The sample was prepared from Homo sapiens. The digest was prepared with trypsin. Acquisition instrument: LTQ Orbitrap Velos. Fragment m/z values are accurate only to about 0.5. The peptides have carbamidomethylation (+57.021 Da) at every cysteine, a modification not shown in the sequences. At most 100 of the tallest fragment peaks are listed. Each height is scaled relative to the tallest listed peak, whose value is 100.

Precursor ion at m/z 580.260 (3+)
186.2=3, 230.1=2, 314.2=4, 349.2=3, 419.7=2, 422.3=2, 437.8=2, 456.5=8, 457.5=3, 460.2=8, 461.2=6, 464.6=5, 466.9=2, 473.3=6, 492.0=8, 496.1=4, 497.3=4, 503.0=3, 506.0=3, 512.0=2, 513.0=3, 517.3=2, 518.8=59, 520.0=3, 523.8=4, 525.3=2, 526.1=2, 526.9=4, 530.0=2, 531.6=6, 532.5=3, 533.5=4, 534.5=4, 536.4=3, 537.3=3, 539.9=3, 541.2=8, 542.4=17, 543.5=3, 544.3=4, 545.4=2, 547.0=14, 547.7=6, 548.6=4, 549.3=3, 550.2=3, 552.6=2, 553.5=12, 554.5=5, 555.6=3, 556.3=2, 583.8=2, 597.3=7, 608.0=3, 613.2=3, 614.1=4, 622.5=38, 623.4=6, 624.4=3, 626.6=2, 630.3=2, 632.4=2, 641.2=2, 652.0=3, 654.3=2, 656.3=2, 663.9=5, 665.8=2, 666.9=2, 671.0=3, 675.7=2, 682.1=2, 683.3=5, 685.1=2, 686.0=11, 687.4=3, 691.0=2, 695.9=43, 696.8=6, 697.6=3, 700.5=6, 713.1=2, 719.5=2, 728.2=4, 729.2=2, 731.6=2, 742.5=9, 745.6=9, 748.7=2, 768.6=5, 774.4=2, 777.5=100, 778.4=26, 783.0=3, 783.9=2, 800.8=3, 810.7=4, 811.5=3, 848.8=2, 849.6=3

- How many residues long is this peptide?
  Residue count: 15.

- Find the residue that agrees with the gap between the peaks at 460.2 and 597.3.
  The gap amounts to 137.1; the matching residue is histidine (H) at residue mass 137.1.

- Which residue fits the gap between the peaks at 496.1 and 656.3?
  It works out to 160.2, which fits cysteine (C) with carbamidomethylation (residue mass 160.0).

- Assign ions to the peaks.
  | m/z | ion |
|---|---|
| 460.2 | y4 |
| 597.3 | y5 +H |
| 492.0 | y9++ |
| 542.4 | y10++ +T |
| 622.5 | y11++ +C |
| 695.9 | y12++ +M(+15.99) |
| 777.5 | y13++ +Y |
| 518.8 | y13+++ |
| 186.2 | b2 +GQ |
| 349.2 | b3 +Y |
| 496.1 | b4 +M(+15.99) |
| 656.3 | b5 +C |

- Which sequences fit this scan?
  GQYM(+15.99)CTASNLHGLDR (confidence 99%)

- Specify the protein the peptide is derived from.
  Matrix-remodeling-associated protein 5 (MXRA5, Q9NR99), residues 1924 to 1938.

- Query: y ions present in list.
  y4, y5, y9, y10, y11, y12 and y13.

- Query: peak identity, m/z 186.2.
  The ion at m/z 186.2 is b2, corresponding to the first 2 residues (GQ), charge 1+.